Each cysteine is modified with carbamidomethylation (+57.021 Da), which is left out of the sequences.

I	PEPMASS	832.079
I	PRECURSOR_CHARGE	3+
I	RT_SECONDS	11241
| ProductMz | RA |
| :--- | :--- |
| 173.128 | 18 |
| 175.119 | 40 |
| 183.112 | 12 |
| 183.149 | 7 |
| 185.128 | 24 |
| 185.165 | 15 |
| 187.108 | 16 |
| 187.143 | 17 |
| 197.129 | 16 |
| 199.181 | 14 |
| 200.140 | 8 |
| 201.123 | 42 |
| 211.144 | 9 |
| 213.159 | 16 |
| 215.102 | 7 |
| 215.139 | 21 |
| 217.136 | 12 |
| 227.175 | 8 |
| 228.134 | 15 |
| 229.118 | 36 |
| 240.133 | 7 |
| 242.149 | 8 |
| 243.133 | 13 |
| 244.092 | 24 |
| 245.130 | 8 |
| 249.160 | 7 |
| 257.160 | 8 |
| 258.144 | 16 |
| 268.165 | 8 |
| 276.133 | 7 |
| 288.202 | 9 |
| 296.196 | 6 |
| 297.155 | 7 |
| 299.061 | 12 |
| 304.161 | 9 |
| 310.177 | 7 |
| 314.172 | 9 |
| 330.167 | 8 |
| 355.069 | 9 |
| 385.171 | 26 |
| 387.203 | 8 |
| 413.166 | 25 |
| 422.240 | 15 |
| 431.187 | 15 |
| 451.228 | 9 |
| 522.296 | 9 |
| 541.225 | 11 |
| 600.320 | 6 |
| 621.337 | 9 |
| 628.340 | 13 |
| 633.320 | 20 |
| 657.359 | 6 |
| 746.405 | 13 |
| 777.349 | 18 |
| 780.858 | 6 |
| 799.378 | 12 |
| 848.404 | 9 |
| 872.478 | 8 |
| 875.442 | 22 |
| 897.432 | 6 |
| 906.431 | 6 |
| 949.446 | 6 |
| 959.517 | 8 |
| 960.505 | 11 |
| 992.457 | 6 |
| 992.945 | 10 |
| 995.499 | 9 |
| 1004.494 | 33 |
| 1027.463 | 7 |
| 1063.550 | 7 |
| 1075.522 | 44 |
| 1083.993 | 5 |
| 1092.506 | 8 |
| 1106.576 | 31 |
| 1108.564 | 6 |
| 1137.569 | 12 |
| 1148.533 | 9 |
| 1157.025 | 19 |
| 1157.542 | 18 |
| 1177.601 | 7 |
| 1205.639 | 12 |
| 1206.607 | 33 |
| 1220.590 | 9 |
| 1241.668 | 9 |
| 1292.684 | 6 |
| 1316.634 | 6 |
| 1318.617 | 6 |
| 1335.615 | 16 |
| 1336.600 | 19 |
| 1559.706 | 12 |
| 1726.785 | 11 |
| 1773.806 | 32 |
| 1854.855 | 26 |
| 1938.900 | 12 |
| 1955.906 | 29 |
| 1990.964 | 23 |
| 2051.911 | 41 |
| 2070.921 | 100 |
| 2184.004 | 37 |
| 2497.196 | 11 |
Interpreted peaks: 422.240 (y3 +FQK) | 1137.569 (y10) | 413.166 (b4) | 541.225 (b5 +Q) | 777.349 (b7 +VH) | 949.446 (b9 +AT) | 1220.590 (b12 +LTG) | 1559.706 (b15 +HSD) | 1773.806 (b17 +VD) | 257.160 (y2-H2O) | 258.144 (y2-NH3) | 1955.906 (b19-H2O) | 385.171 (a4)
Putative peptide: (-17.03)-QSDVQVHATLTGHSDVDLSVFQK, highly likely
Modifications: cyclisation to pyroglutamate on the N-terminus
Calculated mass: 2493.2136 Da
Share of listed intensity explained: 14%
Cleavages seen: 9 of 22
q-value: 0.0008
Protein match: Voltage-dependent anion-selective channel,putative (G4M1U8)
Residues the ladder does not order: Q1-V4, V6-H7, A8-T9, L10-G12, S14-D15, V16-D17, L18-V20, F21-K23

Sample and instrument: Sample source (organism): Schistosoma mansoni. Sample conditions: material: male head; time: adult, 45 days after mouse infection; sex: male. Proteins were digested with trypsin.